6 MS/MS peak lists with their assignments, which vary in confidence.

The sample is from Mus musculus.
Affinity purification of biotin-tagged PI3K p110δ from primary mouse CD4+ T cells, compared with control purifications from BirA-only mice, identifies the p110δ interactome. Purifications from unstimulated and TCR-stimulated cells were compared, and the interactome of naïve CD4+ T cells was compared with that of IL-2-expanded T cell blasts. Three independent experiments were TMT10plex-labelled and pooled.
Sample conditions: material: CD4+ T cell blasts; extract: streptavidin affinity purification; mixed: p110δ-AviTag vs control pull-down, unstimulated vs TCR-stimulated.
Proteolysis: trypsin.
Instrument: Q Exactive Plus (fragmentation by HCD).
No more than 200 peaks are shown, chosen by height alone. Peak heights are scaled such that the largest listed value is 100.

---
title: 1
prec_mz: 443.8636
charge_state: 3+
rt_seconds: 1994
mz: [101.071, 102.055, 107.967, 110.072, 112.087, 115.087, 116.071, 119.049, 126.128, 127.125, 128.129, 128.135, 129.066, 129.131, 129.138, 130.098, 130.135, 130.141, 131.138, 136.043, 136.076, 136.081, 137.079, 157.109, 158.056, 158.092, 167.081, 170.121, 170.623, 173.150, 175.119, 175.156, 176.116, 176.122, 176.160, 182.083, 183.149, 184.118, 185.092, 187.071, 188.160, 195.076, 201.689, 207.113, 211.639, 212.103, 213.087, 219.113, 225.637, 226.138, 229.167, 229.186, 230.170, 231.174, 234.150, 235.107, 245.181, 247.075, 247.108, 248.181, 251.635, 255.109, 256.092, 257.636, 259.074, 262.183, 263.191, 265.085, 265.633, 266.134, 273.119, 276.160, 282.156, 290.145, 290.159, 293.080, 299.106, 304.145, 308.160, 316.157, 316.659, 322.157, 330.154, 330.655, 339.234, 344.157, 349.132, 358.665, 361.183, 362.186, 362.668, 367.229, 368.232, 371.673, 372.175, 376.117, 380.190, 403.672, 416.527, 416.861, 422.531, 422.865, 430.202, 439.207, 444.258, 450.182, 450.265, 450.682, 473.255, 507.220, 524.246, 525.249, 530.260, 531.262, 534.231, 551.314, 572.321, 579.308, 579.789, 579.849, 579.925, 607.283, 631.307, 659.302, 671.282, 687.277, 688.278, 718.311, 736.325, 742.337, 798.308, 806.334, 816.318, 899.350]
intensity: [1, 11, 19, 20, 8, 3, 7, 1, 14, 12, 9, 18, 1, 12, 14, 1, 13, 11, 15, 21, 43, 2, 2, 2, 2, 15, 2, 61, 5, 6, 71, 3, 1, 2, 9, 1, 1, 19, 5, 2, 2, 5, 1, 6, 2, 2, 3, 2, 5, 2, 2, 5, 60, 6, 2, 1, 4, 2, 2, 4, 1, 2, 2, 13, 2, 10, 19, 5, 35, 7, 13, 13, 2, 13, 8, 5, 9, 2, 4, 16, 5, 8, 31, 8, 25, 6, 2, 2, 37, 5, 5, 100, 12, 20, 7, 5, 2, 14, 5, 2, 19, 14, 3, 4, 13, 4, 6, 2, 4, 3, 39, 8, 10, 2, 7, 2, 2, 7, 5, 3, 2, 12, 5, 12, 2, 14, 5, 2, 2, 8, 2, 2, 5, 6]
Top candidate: [TMT6plex]-HM[Dioxidation]EM[Oxidation]YADR, probability 90%
Order not fixed by the main ion series: none
Peaks accounted for: b1 (367.229) | y1 (175.119) | whole tag (230.170) | imm Y (136.076) | y4 (524.246) | y3 (361.183) | b2^2 (265.633) | b3^2 (330.154) | a1 (339.234) | imm H (110.072) | prec-CH4SO^3 (422.531) | b1^2 (184.118) | reporter ion (128.135) | y1-NH3 (158.092) | reporter ion (131.138) | prec-CH4SO^3 iso1 (422.865) | reporter ion (126.128) | b4^2 (403.672) | reporter ion (129.138) | y2 (290.145) | reporter ion (130.135) | y2-NH3 (273.119) | b1 iso1 (368.232) | b3 (659.302) | reporter ion (127.125) | reporter ion (129.131) | y5-CH4SO (607.283) | reporter ion (130.141) | imm E (102.055) | b2 (530.260) | reporter ion (128.129) | y4 iso1 (525.249) | b4-CH4SO (742.337) | imm R-NH3 (112.087) | b3^2 iso1 (330.655) | b2^2 iso1 (266.134) | y3-NH3 (344.157) | y7-CH4SO (899.350) | whole tag iso1 (231.174) | int. YA-CO (207.113) | int. M[Dioxidation]E-CO (265.085) | a3 (631.307) | y3 iso1 (362.186) | int. M[Dioxidation]E (293.080) | y4-NH3 (507.220) | y1 iso1 (176.122) | y6-CH4SO (736.325) | y5 (671.282) | int. AD (187.071) | b4 (806.334) | imm Y iso1 (137.079) | b2 iso1 (531.262) | y1-H2O (157.109) | int. YA (235.107)

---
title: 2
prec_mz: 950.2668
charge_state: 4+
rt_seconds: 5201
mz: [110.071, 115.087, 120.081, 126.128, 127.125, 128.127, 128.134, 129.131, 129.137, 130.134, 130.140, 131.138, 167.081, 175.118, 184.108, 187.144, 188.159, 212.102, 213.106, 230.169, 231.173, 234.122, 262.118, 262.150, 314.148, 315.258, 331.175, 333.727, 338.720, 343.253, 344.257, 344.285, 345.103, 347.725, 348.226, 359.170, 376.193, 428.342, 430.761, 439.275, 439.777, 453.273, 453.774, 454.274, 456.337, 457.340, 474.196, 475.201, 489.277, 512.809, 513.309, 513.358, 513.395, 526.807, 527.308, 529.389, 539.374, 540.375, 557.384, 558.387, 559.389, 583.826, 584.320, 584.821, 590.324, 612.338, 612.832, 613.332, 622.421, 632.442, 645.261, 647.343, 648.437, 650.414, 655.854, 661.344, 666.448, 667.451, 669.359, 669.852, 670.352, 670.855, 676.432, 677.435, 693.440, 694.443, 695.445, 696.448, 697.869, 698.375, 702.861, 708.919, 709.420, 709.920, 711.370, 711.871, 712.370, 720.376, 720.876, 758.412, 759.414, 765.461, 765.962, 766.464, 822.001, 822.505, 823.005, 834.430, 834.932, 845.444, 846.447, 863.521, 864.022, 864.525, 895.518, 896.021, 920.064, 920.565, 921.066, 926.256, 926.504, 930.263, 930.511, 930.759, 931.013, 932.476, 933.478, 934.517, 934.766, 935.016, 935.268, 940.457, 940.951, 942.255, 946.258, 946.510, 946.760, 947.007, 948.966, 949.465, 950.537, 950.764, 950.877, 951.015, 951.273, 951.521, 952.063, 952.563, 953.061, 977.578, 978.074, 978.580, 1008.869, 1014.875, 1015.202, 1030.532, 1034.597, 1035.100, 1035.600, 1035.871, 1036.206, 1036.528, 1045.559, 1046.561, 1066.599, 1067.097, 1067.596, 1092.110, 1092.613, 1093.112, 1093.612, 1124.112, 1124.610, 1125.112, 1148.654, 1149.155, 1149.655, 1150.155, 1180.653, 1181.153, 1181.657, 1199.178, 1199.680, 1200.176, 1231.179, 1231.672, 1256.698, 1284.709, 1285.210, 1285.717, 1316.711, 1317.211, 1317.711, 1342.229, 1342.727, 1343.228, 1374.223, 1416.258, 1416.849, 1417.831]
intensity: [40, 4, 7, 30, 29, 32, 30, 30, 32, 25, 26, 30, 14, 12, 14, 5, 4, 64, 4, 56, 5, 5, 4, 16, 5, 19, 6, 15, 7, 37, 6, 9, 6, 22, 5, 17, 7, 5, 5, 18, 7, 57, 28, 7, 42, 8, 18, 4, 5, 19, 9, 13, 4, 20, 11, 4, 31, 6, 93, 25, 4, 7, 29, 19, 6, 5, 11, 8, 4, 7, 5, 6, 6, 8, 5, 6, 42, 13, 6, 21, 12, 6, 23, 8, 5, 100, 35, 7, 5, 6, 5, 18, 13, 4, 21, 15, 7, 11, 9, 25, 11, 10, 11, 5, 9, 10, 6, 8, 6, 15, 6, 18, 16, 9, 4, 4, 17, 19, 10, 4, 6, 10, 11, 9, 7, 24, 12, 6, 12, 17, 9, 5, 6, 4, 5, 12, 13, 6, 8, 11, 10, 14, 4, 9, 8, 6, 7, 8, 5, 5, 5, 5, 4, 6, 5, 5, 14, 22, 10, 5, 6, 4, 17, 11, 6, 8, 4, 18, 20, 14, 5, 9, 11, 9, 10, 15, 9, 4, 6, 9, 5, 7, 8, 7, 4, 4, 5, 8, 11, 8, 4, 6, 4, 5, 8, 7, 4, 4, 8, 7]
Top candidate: unassigned

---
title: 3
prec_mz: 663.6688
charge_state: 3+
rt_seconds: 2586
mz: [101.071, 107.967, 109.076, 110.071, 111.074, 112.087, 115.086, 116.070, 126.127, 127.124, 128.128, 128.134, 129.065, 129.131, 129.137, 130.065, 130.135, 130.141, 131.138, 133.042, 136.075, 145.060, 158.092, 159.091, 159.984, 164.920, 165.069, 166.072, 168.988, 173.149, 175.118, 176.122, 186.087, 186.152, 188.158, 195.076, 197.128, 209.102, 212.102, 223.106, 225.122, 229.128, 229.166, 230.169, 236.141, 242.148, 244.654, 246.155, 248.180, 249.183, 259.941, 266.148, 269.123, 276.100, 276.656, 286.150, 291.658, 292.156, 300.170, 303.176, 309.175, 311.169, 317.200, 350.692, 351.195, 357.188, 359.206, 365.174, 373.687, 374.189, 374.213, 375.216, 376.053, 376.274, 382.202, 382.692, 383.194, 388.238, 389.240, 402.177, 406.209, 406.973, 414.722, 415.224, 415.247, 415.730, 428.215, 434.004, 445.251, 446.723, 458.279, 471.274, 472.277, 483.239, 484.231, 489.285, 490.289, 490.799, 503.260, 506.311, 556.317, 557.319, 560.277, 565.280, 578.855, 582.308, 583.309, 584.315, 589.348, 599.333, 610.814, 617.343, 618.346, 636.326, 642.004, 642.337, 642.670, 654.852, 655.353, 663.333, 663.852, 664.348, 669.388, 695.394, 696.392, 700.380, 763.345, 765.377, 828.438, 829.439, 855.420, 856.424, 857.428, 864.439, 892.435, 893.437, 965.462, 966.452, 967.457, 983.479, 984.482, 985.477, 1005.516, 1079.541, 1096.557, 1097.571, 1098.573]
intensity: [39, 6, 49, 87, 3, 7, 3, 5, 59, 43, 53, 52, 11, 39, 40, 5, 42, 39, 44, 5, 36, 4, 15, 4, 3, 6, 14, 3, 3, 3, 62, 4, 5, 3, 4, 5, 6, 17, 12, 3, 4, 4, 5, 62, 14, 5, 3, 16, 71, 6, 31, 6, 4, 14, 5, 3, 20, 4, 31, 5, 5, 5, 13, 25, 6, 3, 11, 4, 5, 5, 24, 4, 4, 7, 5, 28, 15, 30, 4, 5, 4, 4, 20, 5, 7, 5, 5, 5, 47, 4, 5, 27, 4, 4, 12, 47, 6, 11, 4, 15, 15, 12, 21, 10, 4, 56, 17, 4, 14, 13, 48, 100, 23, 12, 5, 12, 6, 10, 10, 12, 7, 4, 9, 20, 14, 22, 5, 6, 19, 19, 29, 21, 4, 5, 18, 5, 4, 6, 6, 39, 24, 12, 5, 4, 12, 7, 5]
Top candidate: [TMT6plex]-SATQM[Oxidation]QLQC[Carbamidomethyl]LHAAQR at M+1, probability 99%
Order not fixed by the main ion series: M5-Q6
Peaks accounted for: b4 (617.343) | imm H (110.071) | whole tag (230.169) | y1 (175.118) | reporter ion (126.127) | y5 (582.308) | reporter ion (128.128) | reporter ion (128.134) | b3 (489.285) | y4 (445.251) | reporter ion (131.138) | reporter ion (127.124) | reporter ion (130.135) | reporter ion (129.137) | reporter ion (130.141) | y8 (983.479) | imm Q (101.071) | reporter ion (129.131) | b2 (388.238) | y7 (855.420) | b3-H2O (471.274) | y3 (374.213) | y8 iso1 (984.482) | b4 iso1 (618.346) | b5-CH4SO (700.380) | y7 iso1 (856.424) | y5^2 (291.658) | y6 (695.394) | b6-CH4SO (828.438) | b6-CH4SO iso1 (829.439) | b6 (892.435) | y5 iso1 (583.309) | int. HA (209.102) | y1-NH3 (158.092) | a4 (589.348) | y6 iso1 (696.392) | int. QM[Oxidation] (276.100) | b1 (317.200) | b4-H2O (599.333) | y9 (1096.557) | y8 iso2 (985.477) | prec^3 (663.333) | prec-CH4SO^3 iso1 (642.337) | y5-NH3 (565.280) | imm R-NH3 (112.087) | b3 iso1 (490.289) | y8-NH3 iso1 (967.457) | y8-NH3 (966.452) | prec-CH4SO^3 iso2 (642.670) | imm C(cam) (133.042) | b6 iso1 (893.437) | int. QL (242.148) | prec-CH4SO^3 (642.004) | a6 (864.439) | int. LQC[Carbamidomethyl] (402.177) | y2 (303.176) | b7 (1005.516) | y7^2 (428.215) | b3-H2O iso1 (472.277) | y7 iso2 (857.428) | y5 iso2 (584.315) | b2 iso1 (389.240) | y9-NH3 (1079.541) | y3 iso1 (375.216) | y1 iso1 (176.122) | y3-NH3 (357.188) | y2-NH3 (286.150) | imm H iso1 (111.074)

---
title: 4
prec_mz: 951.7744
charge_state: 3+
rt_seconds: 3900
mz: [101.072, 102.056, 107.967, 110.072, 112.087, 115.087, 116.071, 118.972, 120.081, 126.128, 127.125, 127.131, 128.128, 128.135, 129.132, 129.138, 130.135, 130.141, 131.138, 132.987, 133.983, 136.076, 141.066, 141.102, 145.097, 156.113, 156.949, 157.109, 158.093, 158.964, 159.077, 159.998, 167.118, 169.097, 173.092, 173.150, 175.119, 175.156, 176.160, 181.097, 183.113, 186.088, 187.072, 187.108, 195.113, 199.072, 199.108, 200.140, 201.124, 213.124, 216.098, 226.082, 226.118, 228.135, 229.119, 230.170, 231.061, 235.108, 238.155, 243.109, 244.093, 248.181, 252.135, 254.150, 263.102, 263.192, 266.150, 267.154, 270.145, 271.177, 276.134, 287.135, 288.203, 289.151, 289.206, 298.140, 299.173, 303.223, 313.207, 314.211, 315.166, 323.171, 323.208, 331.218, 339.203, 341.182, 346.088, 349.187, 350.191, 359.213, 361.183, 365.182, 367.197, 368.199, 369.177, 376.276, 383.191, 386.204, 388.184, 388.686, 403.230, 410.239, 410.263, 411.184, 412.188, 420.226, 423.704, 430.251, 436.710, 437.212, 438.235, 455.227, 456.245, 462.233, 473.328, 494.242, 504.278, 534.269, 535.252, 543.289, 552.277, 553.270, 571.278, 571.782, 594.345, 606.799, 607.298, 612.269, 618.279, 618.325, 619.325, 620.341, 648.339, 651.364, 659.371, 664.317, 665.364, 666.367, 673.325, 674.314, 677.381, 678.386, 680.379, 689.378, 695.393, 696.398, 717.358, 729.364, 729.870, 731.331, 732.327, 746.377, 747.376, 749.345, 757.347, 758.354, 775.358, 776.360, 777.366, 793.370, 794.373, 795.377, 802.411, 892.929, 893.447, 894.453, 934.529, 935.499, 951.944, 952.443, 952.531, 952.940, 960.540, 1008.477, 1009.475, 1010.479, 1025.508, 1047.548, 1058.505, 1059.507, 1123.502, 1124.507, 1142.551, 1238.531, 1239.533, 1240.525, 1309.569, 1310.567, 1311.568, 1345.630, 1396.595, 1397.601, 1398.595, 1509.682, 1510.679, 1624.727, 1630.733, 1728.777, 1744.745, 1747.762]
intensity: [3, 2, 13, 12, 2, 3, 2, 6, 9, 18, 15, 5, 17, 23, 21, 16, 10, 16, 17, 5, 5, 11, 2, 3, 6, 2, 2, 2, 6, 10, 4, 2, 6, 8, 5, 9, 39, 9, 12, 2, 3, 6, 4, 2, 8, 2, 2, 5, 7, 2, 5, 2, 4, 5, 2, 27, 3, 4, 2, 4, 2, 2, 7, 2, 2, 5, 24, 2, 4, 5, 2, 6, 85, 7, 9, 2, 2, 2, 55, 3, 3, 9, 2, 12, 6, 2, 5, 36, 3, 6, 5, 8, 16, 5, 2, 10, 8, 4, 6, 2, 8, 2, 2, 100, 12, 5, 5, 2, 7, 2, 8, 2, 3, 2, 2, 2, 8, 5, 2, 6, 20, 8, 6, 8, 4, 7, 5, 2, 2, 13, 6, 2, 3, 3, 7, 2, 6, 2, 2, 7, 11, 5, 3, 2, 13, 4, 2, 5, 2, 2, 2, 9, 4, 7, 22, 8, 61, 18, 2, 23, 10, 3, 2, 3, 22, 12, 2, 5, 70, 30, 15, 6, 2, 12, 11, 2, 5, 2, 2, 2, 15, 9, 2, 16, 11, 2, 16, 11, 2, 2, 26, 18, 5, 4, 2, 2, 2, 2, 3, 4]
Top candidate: [TMT6plex]-T[Phospho]PPSTPPATANLSADDDFQNTDLR, probability 80%; or [TMT6plex]-TPPS[Phospho]TPPATANLSADDDFQNTDLR, probability 15%
Same sequence; the site is what is uncertain.
Peaks accounted for for the leading candidate: b1 (411.184) | y2 (288.203) | b5-H2O (775.358) | y1 (175.119) | whole tag (230.170) | y12 (1396.595) | int. PPA (266.150) | reporter ion (128.135) | b5 (793.370) | y7 (893.447) | reporter ion (129.132) | int. PPATAN (552.277) | b5-H2O iso1 (776.360) | reporter ion (126.128) | y12 iso1 (1397.601) | reporter ion (128.128) | reporter ion (131.138) | reporter ion (129.138) | reporter ion (130.141) | y11 (1309.569) | y10 (1238.531) | int. TPPA (367.197) | reporter ion (127.125) | y9 (1123.502) | y5 (618.325) | b5-H3PO4 (695.393) | b1 iso1 (412.188) | y7 iso1 (894.453) | y8 (1008.477) | y10 iso1 (1239.533) | y8 iso1 (1009.475) | y11 iso1 (1310.567) | reporter ion (130.135) | b5 iso1 (794.373) | y2 iso1 (289.206) | imm F (120.081) | y6 (746.377) | y9 iso1 (1124.507) | int. PA (169.097) | a1 (383.191) | int. PP (195.113) | y3 (403.230) | int. PPATA (438.235) | y4 (504.278) | y6-NH3^2 (365.182) | int. PAT-H2O (252.135) | int. LS (201.124) | b4-H2O (674.314) | int. TAN (287.135) | int. AT-CO (145.097) | y1-NH3 (158.093) | int. AN (186.088) | int. PP-CO (167.118) | y5 iso1 (619.325) | int. NL (228.135) | int. DDD (346.088) | int. NT (216.098) | int. AT (173.092) | y12 iso2 (1398.595) | int. NL-CO (200.140) | int. TPPA iso1 (368.199) | y2-NH3 (271.177) | reporter ion (127.131) | int. SA (159.077) | int. AD (187.072) | b4-H3PO4 (594.345) | y3-NH3 (386.204) | y6 iso1 (747.376) | b5-H3PO4 iso1 (696.398) | int. DF-CO (235.108) | y13 (1509.682) | int. PAT (270.145) | int. QN (243.109) | b5 iso2 (795.377) | imm Q (101.072) | int. LS-H2O (183.113) | int. DD (231.061) | int. PA-CO (141.102) | int. NLS (315.166) | int. PATAN (455.227) | b8 (1058.505) | y8 iso2 (1010.479) | int. SA-H2O (141.066) | y1-H2O (157.109) | b8-H3PO4 (960.540) | int. TP (199.108) | y11 iso2 (1311.568) | int. PATA (341.182) | int. DL (229.119) | b5-H2O iso2 (777.366) | b2-H3PO4 (410.263) | int. FQ (276.134) | int. DF (263.102) | int. TP-H2O (181.097) | y13 iso1 (1510.679) | b8 iso1 (1059.507) | int. ANL (299.173) | imm R-NH3 (112.087) | int. PPA iso1 (267.154)

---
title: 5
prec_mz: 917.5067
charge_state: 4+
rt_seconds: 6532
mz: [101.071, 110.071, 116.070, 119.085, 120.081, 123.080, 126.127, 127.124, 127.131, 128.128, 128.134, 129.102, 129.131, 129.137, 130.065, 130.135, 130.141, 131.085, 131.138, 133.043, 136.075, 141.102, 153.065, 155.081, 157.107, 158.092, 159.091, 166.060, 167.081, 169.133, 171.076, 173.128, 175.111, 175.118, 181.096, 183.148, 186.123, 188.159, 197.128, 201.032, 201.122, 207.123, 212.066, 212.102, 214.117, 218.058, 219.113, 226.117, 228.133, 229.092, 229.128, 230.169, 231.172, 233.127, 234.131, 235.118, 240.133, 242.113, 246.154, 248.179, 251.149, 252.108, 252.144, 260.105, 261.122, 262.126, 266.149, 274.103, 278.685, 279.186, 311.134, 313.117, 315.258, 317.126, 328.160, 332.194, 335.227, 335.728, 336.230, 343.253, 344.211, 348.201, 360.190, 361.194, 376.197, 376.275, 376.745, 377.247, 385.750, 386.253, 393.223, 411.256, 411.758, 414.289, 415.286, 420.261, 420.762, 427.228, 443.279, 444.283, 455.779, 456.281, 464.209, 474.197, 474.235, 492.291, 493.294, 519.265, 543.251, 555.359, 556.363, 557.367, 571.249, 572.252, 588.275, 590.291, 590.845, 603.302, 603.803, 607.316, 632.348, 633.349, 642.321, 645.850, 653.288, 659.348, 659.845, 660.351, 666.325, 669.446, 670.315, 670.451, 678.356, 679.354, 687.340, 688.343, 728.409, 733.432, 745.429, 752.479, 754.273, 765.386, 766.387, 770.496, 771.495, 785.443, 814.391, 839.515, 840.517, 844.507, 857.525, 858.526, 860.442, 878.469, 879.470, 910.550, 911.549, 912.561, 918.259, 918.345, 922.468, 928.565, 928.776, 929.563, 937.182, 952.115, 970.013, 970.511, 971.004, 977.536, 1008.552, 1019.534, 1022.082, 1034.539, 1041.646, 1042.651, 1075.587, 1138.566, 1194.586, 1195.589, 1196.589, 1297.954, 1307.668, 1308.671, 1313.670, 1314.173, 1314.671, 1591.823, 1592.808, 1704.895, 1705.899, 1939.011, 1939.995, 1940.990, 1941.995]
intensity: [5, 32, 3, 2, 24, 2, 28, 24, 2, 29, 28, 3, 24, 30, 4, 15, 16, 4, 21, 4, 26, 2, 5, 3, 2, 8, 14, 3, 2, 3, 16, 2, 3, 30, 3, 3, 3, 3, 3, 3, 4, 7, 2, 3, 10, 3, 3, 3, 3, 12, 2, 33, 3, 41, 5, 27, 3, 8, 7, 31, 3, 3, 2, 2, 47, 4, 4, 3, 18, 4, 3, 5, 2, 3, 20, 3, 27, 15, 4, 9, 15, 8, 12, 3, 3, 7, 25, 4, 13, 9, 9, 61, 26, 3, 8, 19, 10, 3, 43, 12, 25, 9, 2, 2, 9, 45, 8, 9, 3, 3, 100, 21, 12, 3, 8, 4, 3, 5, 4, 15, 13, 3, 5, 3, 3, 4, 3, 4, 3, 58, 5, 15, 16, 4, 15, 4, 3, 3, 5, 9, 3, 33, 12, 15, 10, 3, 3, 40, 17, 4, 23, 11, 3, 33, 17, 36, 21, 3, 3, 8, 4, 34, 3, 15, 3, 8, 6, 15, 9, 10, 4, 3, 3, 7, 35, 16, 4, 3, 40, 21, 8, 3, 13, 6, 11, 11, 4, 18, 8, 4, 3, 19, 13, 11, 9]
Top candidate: [TMT6plex]-NVLITSALPYVNNVPHLGNIIGC[Carbamidomethyl]VLSADVFAR at M+1, probability 70%; or [TMT6plex]-NVLITSALPYVN[Deamidated]NVPHLGNIIGC[Carbamidomethyl]VLSADVFAR, probability 15%; or [TMT6plex]-NVLITSALPYVNN[Deamidated]VPHLGNIIGC[Carbamidomethyl]VLSADVFAR, probability 15%
The extra dalton could be deamidation or an isotope peak.
Peaks accounted for for the leading candidate: b3 (556.363) | b4 (669.446) | int. PY (261.122) | y4 (492.291) | b2 (443.279) | int. PY-CO (233.127) | b6-H2O (839.515) | y11 (1194.586) | b7-H2O (910.550) | b8 (1041.646) | b7 (928.565) | y8 (878.469) | whole tag (230.169) | y7 (765.386) | imm H (110.071) | y1 (175.118) | reporter ion (129.137) | reporter ion (128.128) | reporter ion (126.127) | reporter ion (128.134) | int. PH (235.118) | imm Y (136.075) | reporter ion (127.124) | reporter ion (129.131) | imm F (120.081) | b6 (857.525) | y11 iso1 (1195.589) | reporter ion (131.138) | b3 iso1 (557.367) | b7-H2O iso1 (911.549) | int. VNN (328.160) | y18 (1939.011) | y15 (1591.823) | y8 iso1 (879.470) | b6-H2O iso1 (840.517) | b8 iso1 (1042.651) | y6 (678.356) | reporter ion (130.141) | y18^2 iso1 (970.511) | reporter ion (130.135) | b4 iso1 (670.451) | b7 iso1 (929.563) | b1 (344.211) | b5 (770.496) | y5 (607.316) | int. PYVNNV (687.340) | int. PHLGNI (632.348) | y12 (1307.668) | y7 iso1 (766.387) | int. PYV (360.190) | int. NN (229.092) | b2 iso1 (444.283) | b6 iso1 (858.526) | b5 iso1 (771.495) | int. VN (214.117) | y9 (977.536) | b5-H2O (752.479) | int. PYVN (474.235) | y3 (393.223) | int. PHLGN (519.265) | y4 iso1 (493.294) | y1-NH3 (158.092) | y11 iso2 (1196.589) | int. PYVNN (588.275) | a2 (415.286) | int. PHL (348.201) | int. PH-CO (207.123) | y2 (246.154) | y18^2 (970.013) | y12 iso1 (1308.671) | int. PY-CO iso1 (234.131) | y6 iso1 (679.354) | y16 (1704.895) | y5-NH3 (590.291) | int. PYVNNV iso1 (688.343) | int. PY iso1 (262.126) | int. LS (201.122) | imm C(cam) (133.043) | y16 iso1 (1705.899) | y19^2 (1019.534) | int. PYV iso1 (361.194) | int. VP (197.128) | int. GC[Carbamidomethyl]V (317.126) | int. PHLGNI iso1 (633.349) | whole tag iso1 (231.172) | int. VN-CO (186.123) | int. GC[Carbamidomethyl] (218.058) | int. VP-CO (169.133) | int. VNNV (427.228) | int. HL (251.149) | y3-NH3 (376.197) | int. NI (228.133) | int. FA (219.113) | int. SAD (274.103) | reporter ion (127.131) | int. C[Carbamidomethyl]V (260.105) | y2-NH3 (229.128) | int. LS-CO (173.128) | y1-H2O (157.107)

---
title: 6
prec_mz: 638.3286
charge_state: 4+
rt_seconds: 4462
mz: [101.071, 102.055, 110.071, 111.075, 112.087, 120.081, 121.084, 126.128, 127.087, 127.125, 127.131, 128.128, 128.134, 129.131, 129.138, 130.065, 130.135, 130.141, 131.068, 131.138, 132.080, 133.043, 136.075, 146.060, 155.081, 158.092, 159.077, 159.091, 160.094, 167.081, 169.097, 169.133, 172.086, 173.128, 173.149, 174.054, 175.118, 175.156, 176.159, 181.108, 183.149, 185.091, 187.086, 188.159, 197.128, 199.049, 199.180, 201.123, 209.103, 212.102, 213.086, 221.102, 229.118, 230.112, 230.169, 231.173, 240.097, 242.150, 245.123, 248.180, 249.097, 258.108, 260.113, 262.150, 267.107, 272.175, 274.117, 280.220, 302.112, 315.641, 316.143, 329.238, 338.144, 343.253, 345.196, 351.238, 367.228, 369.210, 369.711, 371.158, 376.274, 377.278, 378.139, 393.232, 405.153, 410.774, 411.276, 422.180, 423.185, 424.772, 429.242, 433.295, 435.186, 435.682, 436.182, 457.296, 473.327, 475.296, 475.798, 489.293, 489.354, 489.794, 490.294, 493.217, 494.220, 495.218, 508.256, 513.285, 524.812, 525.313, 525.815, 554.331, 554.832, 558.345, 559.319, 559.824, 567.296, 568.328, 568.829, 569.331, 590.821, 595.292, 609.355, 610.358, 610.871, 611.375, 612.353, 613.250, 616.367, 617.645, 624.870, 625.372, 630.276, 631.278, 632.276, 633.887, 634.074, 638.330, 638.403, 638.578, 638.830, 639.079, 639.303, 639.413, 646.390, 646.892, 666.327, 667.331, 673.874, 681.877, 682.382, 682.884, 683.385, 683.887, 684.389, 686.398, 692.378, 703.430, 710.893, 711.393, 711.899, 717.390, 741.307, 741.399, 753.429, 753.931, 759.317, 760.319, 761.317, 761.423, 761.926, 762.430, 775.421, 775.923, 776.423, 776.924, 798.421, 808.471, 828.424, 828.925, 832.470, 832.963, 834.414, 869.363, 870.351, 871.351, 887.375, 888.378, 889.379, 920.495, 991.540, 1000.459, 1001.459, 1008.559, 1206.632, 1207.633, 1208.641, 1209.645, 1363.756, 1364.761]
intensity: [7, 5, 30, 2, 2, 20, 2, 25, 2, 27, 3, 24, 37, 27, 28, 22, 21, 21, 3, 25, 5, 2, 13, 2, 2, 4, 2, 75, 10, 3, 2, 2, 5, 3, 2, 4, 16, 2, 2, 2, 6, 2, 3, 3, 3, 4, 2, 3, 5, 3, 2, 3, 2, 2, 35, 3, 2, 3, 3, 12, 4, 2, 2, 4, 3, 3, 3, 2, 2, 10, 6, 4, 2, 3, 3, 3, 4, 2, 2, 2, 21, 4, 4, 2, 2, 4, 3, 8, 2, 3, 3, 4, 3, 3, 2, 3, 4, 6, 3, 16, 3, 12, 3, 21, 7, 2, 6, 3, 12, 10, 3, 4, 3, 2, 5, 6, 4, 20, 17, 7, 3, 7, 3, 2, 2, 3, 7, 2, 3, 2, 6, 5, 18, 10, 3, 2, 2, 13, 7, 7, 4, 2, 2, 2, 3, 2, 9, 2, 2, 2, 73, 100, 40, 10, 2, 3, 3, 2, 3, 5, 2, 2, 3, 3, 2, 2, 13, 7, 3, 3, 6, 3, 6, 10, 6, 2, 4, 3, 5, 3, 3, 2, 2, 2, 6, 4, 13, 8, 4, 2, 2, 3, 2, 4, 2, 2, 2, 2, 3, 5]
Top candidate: [TMT6plex]-K[TMT6plex]NFEASLDWLQEHAC[Carbamidomethyl]SR at M+1, probability 99%
Order not fixed by the main ion series: K1-N2
Peaks accounted for: b8^2 iso1 (682.884) | imm W (159.091) | b8^2 (682.382) | b8^2 iso2 (683.385) | reporter ion (128.134) | whole tag (230.169) | imm H (110.071) | reporter ion (129.138) | reporter ion (127.125) | reporter ion (129.131) | reporter ion (126.128) | reporter ion (131.138) | reporter ion (128.128) | reporter ion (130.141) | y4 (493.217) | reporter ion (130.135) | imm F (120.081) | b6^2 (568.328) | y5 (630.276) | b6^2 iso1 (568.829) | y1 (175.118) | b4^2 (489.293) | y6 (759.317) | y7 (887.375) | b4^2 iso1 (489.794) | b5^2 (524.812) | b8^2 iso3 (683.887) | b5^2 iso1 (525.313) | imm W iso1 (160.094) | y5^2 (315.641) | b9^2 iso1 (775.923) | y5 iso1 (631.278) | y3 (422.180) | y7 iso1 (888.378) | imm Q (101.071) | y6 iso1 (760.319) | y4 iso1 (494.220) | b6^2 iso2 (569.331) | b9^2 (775.421) | y7-NH3 (870.351) | b9^2 iso2 (776.423) | y5^2 iso1 (316.143) | b7^2 (624.870) | b6-H2O^2 iso1 (559.824) | int. HA (209.103) | b6-H2O^2 (559.319) | b8 iso1 (1364.761) | b7^2 iso1 (625.372) | imm E (102.055) | y1-NH3 (158.092) | int. EH-H2O (249.097) | y2 (262.150) | y7-NH3 iso1 (871.351) | y7 iso2 (889.379) | whole tag iso1 (231.173) | y5 iso2 (632.276) | y7-NH3^2 (435.682) | int. EH (267.107) | int. SL-CO (173.128) | b3^2 (424.772) | y6 iso2 (761.317) | int. SL (201.123) | b5^2 iso2 (525.815) | b4^2 iso2 (490.294) | b8 (1363.756) | b2^2 (351.238) | y7-H2O^2 (435.186) | y8 (1000.459) | y2-NH3 (245.123) | reporter ion (127.131) | int. DW-CO (274.117) | y6-H2O (741.307) | int. LQ (242.150) | y8 iso1 (1001.459) | int. QE (258.108) | y7-NH3^2 iso1 (436.182) | y5-NH3 (613.250) | imm R-NH3 (112.087) | b8-NH3^2 (673.874) | y7-H2O (869.363) | y3 iso1 (423.185) | b9^2 iso3 (776.924) | int. LD (229.118) | int. QE-H2O (240.097) | int. AS (159.077) | int. DW (302.112) | y6-H2O^2 (371.158) | int. HA-CO (181.108) | imm H iso1 (111.075) | int. EHA (338.144) | imm C(cam) (133.043) | y3-NH3 (405.153) | int. QE-CO (230.112) | imm F iso1 (121.084)